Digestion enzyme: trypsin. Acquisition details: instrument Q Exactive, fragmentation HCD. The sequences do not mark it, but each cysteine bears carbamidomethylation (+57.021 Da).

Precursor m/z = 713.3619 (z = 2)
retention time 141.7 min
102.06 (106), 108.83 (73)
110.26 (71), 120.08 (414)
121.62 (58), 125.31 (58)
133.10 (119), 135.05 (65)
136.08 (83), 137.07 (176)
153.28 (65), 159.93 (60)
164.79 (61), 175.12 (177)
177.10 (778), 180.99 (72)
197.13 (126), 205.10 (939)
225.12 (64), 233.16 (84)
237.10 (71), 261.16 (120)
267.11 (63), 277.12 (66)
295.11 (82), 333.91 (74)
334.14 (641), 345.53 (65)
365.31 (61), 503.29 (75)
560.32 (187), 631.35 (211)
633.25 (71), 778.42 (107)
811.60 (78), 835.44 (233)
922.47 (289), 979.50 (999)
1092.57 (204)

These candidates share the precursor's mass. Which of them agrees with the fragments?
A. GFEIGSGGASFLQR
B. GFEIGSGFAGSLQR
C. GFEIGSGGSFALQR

Answer: B (GFEIGSGFAGSLQR).

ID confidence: near certain
Ions assigned:
102.06	imm. E
120.08	imm. F
175.12	y1+
177.10	a2+
205.10	b2+
277.12	FE internal
334.14	b3+
503.29	y4+
560.32	y5+
631.35	y6+
778.42	y7+
835.44	y8+
922.47	y9+
979.50	y10+
1092.57	y11+